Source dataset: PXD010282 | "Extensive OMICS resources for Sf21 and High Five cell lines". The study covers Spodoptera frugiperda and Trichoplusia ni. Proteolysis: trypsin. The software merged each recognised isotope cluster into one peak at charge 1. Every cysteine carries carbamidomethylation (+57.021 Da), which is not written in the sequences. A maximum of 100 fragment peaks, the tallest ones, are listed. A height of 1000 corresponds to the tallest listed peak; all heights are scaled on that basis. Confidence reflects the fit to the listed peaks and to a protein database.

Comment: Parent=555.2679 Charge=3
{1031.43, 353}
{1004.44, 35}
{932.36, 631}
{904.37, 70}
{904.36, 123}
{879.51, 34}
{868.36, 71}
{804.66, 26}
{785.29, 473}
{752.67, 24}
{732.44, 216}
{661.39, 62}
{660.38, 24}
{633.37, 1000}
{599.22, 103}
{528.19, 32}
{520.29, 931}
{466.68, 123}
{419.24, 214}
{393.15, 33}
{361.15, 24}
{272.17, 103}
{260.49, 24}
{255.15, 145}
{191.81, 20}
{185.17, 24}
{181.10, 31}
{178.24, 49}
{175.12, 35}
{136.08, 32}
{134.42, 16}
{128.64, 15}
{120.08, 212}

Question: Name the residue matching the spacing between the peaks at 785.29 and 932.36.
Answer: The gap equals 147.07 and corresponds to phenylalanine (F), which has a residue mass of 147.07.

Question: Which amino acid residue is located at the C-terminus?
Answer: R, arginine.

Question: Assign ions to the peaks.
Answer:
  633.37 y5
  520.29 y4
  932.36 b8
  785.29 b7
  1031.43 b9
  732.44 y6
  419.24 y3
  120.08 imm(F)
  255.15 y2-NH3
  466.68 b8^2
  904.36 a8
  599.22 b5
  272.17 y2
  868.36 b8-CH4SO
  175.12 y1
  879.51 y7
  393.15 b7^2
  528.19 b4

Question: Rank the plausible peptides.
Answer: M[+15.9949]DQHAGEFVITFPR
Assignment confidence: very strong

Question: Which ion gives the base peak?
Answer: You are looking at y5 at m/z 633.37, which corresponds to the last 5 residues (ITFPR), charge 1+.

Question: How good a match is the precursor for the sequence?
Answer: -0.3 ppm, based on a calculated m/z of 555.2681.

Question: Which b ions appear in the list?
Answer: b4, b5, b7, b8 and b9.